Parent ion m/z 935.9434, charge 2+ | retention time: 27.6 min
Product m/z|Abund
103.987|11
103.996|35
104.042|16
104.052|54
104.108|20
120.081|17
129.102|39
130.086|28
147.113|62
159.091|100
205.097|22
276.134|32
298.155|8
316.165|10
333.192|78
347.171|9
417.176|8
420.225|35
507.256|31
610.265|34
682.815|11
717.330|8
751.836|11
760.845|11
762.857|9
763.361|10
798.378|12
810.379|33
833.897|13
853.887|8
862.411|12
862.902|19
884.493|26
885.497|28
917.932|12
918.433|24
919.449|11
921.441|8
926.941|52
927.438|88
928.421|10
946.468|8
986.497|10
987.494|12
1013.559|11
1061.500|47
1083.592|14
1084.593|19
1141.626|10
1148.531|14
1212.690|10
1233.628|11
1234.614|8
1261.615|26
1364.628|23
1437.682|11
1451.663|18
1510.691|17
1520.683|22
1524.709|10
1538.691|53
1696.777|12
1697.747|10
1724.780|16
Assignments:
| m/z | ion |
|---|---|
| 147.113 | y1 +K |
| 333.192 | y2 +W |
| 420.225 | y3 +S |
| 507.256 | y4 +S |
| 610.265 | y5 +C |
| 810.379 | y7 +SI |
| 1437.682 | y13 |
| 1524.709 | y14 +S |
| 762.857 | y14^2+ |
| 798.378 | y15^2+ +A |
| 833.897 | y16^2+ +A |
| 862.411 | y17^2+ +G |
| 205.097 | b2 +FG |
| 276.134 | b3 +A |
| 347.171 | b4 +A |
| 946.468 | b10 |
| 1061.500 | b11 +D |
| 1148.531 | b12 +S |
| 1261.615 | b13 +I |
| 1364.628 | b14 +C |
| 682.815 | b14^2+ |
| 1451.663 | b15 +S |
| 1538.691 | b16 +S |
| 1724.780 | b17 +W |
| 129.102 | y1-H2O |
| 130.086 | y1-NH3 |
| 316.165 | y2-NH3 |
| 717.330 | b15-H2O^2+ |
| 1520.683 | b16-H2O |
| 760.845 | b16-H2O^2+ |
| 853.887 | b17-H2O^2+ |
| 1233.628 | a13 |
| 1510.691 | a16 |
| 1696.777 | a17 |
| 926.941 | prec-H2O^2+ |
| 120.081 | Imm-F |
| 159.091 | Imm-W |
| 763.361 | y14^2+ 13C |
| 927.438 | prec-H2O^2+ 13C |
Peptide: FGAASGGIREDSICSSWK [99%]
Modified residues: none
Formula: C80H123N23O27S
Mass error: +2.3 ppm
Matched intensity: 72%
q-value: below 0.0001
Species: Akkermansia muciniphila
Observed mass: 1869.872 Da
Order not shown by the fragments: G6-E10

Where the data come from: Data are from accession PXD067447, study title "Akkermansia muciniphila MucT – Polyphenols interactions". This one is from Akkermansia muciniphila ATCC BAA-835. Sample details: strain: MucT (ATCC BAA-835); material: cells; medium: basal medium; treatment: vehicle control; time: 21 h. Digestion of the proteins employed trypsin. Spectra were acquired by HCD fragmentation; the instrument was Orbitrap Exploris 480.